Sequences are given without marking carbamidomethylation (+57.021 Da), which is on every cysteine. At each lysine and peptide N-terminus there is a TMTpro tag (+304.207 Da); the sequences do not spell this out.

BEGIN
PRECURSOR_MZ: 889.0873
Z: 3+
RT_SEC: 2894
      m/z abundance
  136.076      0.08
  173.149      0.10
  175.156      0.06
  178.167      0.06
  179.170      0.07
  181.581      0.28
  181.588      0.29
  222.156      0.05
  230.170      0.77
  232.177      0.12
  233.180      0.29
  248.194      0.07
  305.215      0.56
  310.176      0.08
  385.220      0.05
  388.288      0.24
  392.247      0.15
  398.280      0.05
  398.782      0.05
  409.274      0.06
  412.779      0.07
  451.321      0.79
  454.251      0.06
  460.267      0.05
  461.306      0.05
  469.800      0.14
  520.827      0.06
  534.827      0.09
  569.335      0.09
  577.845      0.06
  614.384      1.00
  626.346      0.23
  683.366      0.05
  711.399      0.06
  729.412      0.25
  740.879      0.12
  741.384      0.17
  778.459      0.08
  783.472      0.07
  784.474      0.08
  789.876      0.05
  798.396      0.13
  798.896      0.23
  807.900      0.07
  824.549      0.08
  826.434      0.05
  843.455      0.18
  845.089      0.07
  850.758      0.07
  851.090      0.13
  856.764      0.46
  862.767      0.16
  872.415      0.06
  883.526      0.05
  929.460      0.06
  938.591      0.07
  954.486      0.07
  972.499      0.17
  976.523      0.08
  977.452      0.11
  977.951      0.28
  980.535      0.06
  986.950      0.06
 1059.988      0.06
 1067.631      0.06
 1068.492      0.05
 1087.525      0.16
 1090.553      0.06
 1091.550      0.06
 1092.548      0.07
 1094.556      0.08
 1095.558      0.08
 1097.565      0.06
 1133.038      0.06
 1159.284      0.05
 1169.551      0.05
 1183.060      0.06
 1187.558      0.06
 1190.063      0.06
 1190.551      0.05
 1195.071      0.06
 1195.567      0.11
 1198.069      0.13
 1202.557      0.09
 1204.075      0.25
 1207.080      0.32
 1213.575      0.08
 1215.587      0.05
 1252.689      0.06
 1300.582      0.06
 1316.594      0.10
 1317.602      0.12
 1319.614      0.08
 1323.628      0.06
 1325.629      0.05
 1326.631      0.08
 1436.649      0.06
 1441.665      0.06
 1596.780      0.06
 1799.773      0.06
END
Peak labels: {"y1+": 451.321, "y2+": 614.384, "y3+": 729.412, "y4+": 843.455, "y5+": 972.499, "y6+": 1087.525, "y7+": 1202.557, "y8+": 1316.594, "b1+": 392.247, "b2+": 824.549, "b2++": 412.779, "b3+": 938.591, "b3++": 469.800, "b4+": 1067.631, "b8++": 789.876, "y3-H2O+": 711.399, "y4-NH3+": 826.434, "y5-H2O+": 954.486, "b6-H3PO4++": 626.346, "b7-H3PO4++": 683.366, "b8-H3PO4++": 740.879, "b9-H3PO4++": 798.396, "b12-H3PO4++": 977.452, "imm. Y": 136.076, "whole tag": 305.215, "b8-H3PO4++ iso1": 741.384, "b9-H3PO4++ iso1": 798.896, "y8+ iso1": 1317.602}
Candidate: SKNES[Phospho]DNDDENDYK
Probability correct: 0.99
Molecular formula: C89[13C]21H173N22[15N]6O45P
Theoretical neutral mass: 2664.2374 Da
Precursor mass error: +1.0 ppm
Explained intensity: 41%
Cleavages seen: 12 of 13
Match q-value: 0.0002
Neutral mass: 2664.240 Da
Stretches of unproven order: S5-D6

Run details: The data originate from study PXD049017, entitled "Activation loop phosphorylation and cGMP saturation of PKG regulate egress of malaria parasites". Species of origin: Plasmodium falciparum 3D7. Recorded for this sample: strain: 3D7; material: schizonts; treatment: compound 2 for 2 h then washout for 15 min; extract: phosphopeptides (SMOAC TiO2 and Fe-NTA), high pH reversed-phase fraction; tmt mix: PKG-GFP control, pkg T695A and pkg T695E lines (rapamycin treated), 3 biological x 2 technical replicates; fraction: 4. Digestion of the proteins employed trypsin. Fragmentation was carried out by HCD, with Orbitrap Eclipse as the instrument.